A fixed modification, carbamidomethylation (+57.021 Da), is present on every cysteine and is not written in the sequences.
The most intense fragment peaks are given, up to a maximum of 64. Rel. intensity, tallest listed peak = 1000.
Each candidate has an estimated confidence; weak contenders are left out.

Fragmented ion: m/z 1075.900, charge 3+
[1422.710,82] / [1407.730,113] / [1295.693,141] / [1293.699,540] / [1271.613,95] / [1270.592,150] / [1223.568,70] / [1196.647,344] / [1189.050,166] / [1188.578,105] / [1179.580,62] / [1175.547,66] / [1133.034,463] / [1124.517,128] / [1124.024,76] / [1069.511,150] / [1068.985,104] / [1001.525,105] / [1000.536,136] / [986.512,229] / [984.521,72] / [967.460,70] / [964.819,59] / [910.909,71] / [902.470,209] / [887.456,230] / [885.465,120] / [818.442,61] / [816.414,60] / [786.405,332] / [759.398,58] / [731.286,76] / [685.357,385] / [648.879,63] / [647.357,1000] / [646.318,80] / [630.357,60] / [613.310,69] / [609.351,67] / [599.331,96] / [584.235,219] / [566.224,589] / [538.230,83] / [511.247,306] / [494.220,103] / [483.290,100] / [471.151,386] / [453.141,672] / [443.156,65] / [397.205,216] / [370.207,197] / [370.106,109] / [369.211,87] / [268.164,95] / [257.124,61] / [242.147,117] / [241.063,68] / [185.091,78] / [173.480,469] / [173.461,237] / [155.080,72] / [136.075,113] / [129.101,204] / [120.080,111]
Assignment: LQQIFGEAISTAYPGLENPPLTVTPNQQAK
Probability: 0.90
Elemental formula: C145H229N37O46
Calculated mass: 3224.6717 Da
Bonds covered: 15 of 29
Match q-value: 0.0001
From protein: Arginine--tRNA ligase, cytoplasmic (ROHU_010560, A0A498LTZ7)
Organism: Labeo rohita
Precursor neutral mass: 3224.678 Da
Ion assignments:
[1422.710,82] = b13 / [1407.730,113] = y13 / [1295.693,141] = ? / [1293.699,540] = y12 / [1271.613,95] = ? / [1270.592,150] = ? / [1223.568,70] = ? / [1196.647,344] = y11 / [1189.050,166] = ? / [1188.578,105] = ? / [1179.580,62] = ? / [1175.547,66] = ? / [1133.034,463] = ? / [1124.517,128] = ? / [1124.024,76] = ? / [1069.511,150] = ? / [1068.985,104] = ? / [1001.525,105] = ? / [1000.536,136] = b9 / [986.512,229] = y9 / [984.521,72] = ? / [967.460,70] = ? / [964.819,59] = ? / [910.909,71] = ? / [902.470,209] = y17++ / [887.456,230] = b8 / [885.465,120] = y8 / [818.442,61] = ? / [816.414,60] = b7 / [786.405,332] = y7 / [759.398,58] = ? / [731.286,76] = ? / [685.357,385] = y6 / [648.879,63] = ? / [647.357,1000] = y12++ / [646.318,80] = ? / [630.357,60] = b5 / [613.310,69] = ? / [609.351,67] = internal-PPLTVT / [599.331,96] = ? / [584.235,219] = ? / [566.224,589] = ? / [538.230,83] = ? / [511.247,306] = internal-PGLEN / [494.220,103] = ? / [483.290,100] = b4 / [471.151,386] = ? / [453.141,672] = ? / [443.156,65] = ? / [397.205,216] = internal-PGLE / [370.207,197] = b3 / [370.106,109] = ? / [369.211,87] = ? / [268.164,95] = internal-PGL / [257.124,61] = ? / [242.147,117] = b2 / [241.063,68] = ? / [185.091,78] = ? / [173.480,469] = ? / [173.461,237] = ? / [155.080,72] = ? / [136.075,113] = Imm-Y / [129.101,204] = y1-H2O / [120.080,111] = Imm-F

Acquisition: Organism: Labeo rohita. Experimental condition: material: intestine tissue; treatment: vehicle (PBS injection); time: 48 hours post infection. Enzyme used for proteolysis: trypsin. Fragmentation by HCD; spectra measured on Orbitrap Fusion.